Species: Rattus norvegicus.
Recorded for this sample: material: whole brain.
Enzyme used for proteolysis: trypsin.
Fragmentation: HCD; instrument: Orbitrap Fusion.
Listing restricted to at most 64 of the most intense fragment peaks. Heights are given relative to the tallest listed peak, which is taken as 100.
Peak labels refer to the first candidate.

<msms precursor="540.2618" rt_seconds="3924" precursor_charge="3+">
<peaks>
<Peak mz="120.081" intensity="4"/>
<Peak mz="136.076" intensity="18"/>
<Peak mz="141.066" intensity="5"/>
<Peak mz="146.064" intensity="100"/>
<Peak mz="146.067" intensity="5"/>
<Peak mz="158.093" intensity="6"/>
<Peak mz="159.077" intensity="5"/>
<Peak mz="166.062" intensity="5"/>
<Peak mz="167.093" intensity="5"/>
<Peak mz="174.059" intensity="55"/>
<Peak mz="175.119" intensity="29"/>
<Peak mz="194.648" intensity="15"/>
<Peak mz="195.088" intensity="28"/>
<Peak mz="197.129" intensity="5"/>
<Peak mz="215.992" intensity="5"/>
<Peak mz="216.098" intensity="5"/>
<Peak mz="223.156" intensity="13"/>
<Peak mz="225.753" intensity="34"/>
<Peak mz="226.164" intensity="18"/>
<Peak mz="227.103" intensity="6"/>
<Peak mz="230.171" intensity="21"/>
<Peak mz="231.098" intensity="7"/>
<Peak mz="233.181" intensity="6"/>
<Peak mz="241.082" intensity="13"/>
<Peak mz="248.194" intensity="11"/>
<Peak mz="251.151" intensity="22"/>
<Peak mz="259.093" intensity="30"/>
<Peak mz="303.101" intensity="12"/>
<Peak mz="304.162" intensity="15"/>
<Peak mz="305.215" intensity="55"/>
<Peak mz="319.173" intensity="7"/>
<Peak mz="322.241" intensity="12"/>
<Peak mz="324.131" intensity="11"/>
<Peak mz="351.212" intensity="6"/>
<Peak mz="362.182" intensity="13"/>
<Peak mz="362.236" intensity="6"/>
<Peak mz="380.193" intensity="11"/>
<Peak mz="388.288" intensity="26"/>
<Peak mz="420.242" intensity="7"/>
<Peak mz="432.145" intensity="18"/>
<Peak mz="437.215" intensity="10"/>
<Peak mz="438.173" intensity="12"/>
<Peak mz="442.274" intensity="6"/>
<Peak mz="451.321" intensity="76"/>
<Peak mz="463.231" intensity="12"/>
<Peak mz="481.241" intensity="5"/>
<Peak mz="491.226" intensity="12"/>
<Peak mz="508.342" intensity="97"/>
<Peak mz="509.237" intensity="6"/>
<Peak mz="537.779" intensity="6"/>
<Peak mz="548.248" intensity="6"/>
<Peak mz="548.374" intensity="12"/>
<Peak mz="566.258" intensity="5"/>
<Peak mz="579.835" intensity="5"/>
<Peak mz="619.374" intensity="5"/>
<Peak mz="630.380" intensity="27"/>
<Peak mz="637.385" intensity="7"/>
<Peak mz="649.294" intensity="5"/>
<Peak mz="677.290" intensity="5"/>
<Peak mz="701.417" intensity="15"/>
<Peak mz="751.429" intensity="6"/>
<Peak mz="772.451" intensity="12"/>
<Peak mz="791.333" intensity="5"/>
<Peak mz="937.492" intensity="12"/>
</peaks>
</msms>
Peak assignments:
| m/z | ion |
|---|---|
| 451.321 | y1 |
| 226.164 | y1²⁺ |
| 508.342 | y2 |
| 637.385 | y3 |
| 751.429 | y4 |
| 937.492 | y6 |
| 537.779 | y7²⁺ |
| 174.059 | b1 |
| 303.101 | b2 |
| 432.145 | b3 |
| 619.374 | y3-H2O |
| 146.064 | a1 |
| 324.131 | int(HGE) |
| 362.182 | int(ELH-H2O) |
| 380.193 | int(ELH) |
| 437.215 | int(ELHG) |
| 438.173 | int(HGEN) |
| 509.237 | int(EELH) |
| 305.215 | whole tag |
Match: [Acetyl]-MEELHGENEGK[TMTpro]
Estimated confidence: 99%
Mods: acetylation on the N-terminus and a TMTpro tag on K11
Chemical formula: C61[13C]7H108N16[15N]2O25S
Theoretical neutral mass: 1617.7629 Da
Precursor error: +0.4 ppm
Backbone bonds with an ion: 9 of 10
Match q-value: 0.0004
Observed mass: 1617.764 Da
Stretches of unproven order: G6-E7